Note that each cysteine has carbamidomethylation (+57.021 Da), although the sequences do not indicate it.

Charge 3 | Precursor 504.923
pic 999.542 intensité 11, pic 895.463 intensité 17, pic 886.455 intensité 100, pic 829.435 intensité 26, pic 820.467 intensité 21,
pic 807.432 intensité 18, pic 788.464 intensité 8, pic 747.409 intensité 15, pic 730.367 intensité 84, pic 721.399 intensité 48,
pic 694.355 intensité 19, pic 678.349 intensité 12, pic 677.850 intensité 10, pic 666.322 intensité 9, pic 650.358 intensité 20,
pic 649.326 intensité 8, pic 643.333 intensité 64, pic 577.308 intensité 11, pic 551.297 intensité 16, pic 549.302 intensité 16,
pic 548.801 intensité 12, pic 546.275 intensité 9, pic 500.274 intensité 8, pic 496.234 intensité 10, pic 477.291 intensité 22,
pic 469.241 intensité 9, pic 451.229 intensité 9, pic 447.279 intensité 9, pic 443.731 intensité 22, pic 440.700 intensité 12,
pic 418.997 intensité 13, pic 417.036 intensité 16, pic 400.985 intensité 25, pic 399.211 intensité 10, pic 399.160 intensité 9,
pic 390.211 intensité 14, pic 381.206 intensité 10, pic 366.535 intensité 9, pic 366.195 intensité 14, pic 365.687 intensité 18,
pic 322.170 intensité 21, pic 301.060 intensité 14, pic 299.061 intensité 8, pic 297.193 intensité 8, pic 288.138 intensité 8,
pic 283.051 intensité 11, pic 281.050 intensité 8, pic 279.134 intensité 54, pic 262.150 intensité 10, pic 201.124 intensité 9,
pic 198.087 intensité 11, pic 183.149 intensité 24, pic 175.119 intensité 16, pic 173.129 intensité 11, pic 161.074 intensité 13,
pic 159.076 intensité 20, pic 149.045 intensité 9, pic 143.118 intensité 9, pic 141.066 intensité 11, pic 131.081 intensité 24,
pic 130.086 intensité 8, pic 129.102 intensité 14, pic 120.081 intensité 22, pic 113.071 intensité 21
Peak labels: y1 (175.119); y2 (262.150); y3 (399.211); y4 (546.275); y5 (643.333); y5^2 (322.170); y6 (730.367); y6^2 (365.687); y7 (829.435); y8 (886.455); y8^2 (443.731); y9 (999.542); y9^2 (500.274); y10^2 (548.801); y11^2 (577.308); y14^2 (677.850); b2 (159.076); b2-H2O (141.066); b3-H2O (198.087); b6-H2O (399.160); b9-H2O (666.322); a2 (131.081); imm(F) (120.081); y10^2 13C (549.302); y14^2 13C (678.349)
Sequences that fit:
  GTGSGGPIGVSPFHSR, probability 0.99
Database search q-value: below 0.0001; Organism: Mycobacterium tuberculosis; Measured neutral mass: 1511.747 Da
Another precursor seems to contribute: GMVAVNYVR [z=2] - b3 (288.138); y4 (551.297); y6 (721.399); y7 (820.467)

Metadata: Sample source (organism): Mycobacterium tuberculosis H37Rv. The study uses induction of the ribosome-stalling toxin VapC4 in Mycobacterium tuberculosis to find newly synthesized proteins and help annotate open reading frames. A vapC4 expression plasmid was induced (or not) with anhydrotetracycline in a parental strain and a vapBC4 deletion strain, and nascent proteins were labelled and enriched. Proteolysis was carried out with trypsin. Instrument = Orbitrap Eclipse.